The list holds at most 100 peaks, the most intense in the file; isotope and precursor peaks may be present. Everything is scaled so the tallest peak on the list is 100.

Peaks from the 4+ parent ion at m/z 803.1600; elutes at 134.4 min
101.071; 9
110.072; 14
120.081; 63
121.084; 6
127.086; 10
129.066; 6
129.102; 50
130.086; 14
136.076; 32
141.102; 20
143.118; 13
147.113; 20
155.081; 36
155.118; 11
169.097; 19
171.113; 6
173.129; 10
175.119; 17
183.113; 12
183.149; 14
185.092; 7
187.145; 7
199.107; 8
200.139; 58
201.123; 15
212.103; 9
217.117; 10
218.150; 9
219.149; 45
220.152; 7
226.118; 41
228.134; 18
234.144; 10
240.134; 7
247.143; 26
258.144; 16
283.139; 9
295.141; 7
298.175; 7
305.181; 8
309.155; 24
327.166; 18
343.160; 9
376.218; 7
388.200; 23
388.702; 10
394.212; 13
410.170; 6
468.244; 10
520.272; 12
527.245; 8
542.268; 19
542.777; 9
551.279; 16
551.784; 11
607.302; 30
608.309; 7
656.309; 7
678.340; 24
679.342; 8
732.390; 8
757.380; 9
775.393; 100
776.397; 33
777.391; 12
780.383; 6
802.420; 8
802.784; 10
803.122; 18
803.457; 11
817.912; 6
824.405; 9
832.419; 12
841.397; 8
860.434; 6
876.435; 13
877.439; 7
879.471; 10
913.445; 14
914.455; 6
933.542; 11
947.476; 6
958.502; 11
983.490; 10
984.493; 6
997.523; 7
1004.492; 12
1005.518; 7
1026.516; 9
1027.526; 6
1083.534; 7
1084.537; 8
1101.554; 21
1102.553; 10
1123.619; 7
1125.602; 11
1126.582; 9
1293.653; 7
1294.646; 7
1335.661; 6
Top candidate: FVFFDKELVKEPLSNDGAAPGATPASGSAASK picked at isotope +1, probability 0.90
Modifications: none
Matched intensity: 65%
Source protein: Vacuolar protein sorting-associated protein 11 homolog (VPS11, Q9H270)
Location: 10-41
Taxon: Homo sapiens
Neutral mass: 3208.611 Da (M+1 peak)
What each peak is:
int. GA-CO: 101.071
immonium F: 120.081
immonium F isotope: 121.084
int. PG-CO: 127.086
int. GA: 129.066
y(1)-H2O: 129.102
y(1)-NH3: 130.086
int. AP-CO: 141.102
y(1): 147.113
int. PG: 155.081
int. AP: 169.097
int. TP-CO: 171.113
int. LS-CO: 173.129
int. LS-H2O: 183.113
int. TP: 199.107
int. LS: 201.123
y(2)-NH3: 217.117
a(2): 219.149
a(2) isotope: 220.152
int. APG: 226.118
y(2): 234.144
int. AAP: 240.134
b(2): 247.143
int. KE: 258.144
int. PLS: 298.175
y(3): 305.181
int. PGAT: 327.166
y(4): 376.218
y(9)++: 388.200
y(9)++ isotope: 388.702
b(3): 394.212
int. FFD: 410.170
y(6): 520.272
int. PLSND: 527.245
y(13)++: 551.279
y(13)++ isotope: 551.784
y(7): 607.302
y(7) isotope: 608.309
b(5): 656.309
y(8): 678.340
y(8) isotope: 679.342
y(9)-H2O: 757.380
y(9): 775.393
y(9) isotope: 776.397
y(10): 876.435
y(10) isotope: 877.439
b(7): 913.445
b(7) isotope: 914.455
y(11): 947.476
b(17)++: 983.490
y(12): 1004.492
y(13)-H2O: 1083.534
y(13)-H2O isotope: 1084.537
y(13): 1101.554
y(13) isotope: 1102.553
b(9): 1125.602

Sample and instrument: The specimen is from Homo sapiens. The proteins were cleaved with trypsin. These are HCD spectra.